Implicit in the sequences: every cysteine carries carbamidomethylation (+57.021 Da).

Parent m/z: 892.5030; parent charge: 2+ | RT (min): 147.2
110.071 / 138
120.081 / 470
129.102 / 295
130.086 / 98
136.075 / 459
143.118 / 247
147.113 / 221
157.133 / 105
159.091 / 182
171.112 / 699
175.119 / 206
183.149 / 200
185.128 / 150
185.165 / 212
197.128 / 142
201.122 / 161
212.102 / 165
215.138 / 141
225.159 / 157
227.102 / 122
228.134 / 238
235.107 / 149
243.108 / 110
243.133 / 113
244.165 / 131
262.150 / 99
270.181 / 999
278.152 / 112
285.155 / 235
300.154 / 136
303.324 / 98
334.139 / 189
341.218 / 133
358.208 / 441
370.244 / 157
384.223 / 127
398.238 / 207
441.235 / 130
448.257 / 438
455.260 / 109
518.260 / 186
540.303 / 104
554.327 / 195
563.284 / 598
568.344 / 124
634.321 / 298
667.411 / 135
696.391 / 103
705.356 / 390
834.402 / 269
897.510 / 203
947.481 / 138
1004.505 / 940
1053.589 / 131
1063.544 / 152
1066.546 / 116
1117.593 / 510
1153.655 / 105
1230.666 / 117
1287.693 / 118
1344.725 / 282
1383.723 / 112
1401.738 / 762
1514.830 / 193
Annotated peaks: 147.113 y1; 278.152 y2; 448.257 y4; 563.284 y5; 634.321 y6; 705.356 y7; 834.402 y8; 947.481 y9; 1004.505 y10; 1117.593 y11; 1230.666 y12; 1287.693 y13; 1344.725 y14; 1401.738 y15; 1514.830 y16; 171.112 b2; 270.181 b3; 554.327 b7; 667.411 b8; 129.102 y1-H2O; 130.086 y1-NH3; 1383.723 y15-H2O; 143.118 a2; 215.138 internal LE-CO; 228.134 internal IGG; 243.133 internal LE; 285.155 internal IGGG; 300.154 internal GLE; 341.218 internal GGLL
Possible sequences:
- AVVIGGGLLGLEAAN[Deamidated]GLMK, probability 0.99
PTMs: deamidation on N15 | Formula: C79H138N20O24S | Theoretical neutral mass: 1782.9914 Da | Precursor mass error: +0.1 ppm | Matched intensity: 60% | Backbone bonds with an ion: 16 of 18 | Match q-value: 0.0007 | Neutral mass: 1782.991 Da | Order not shown by the fragments: A1-V2, G16-L17

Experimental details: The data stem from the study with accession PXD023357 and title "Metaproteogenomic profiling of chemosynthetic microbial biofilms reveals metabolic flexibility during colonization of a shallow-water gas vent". Cleaved with trypsin.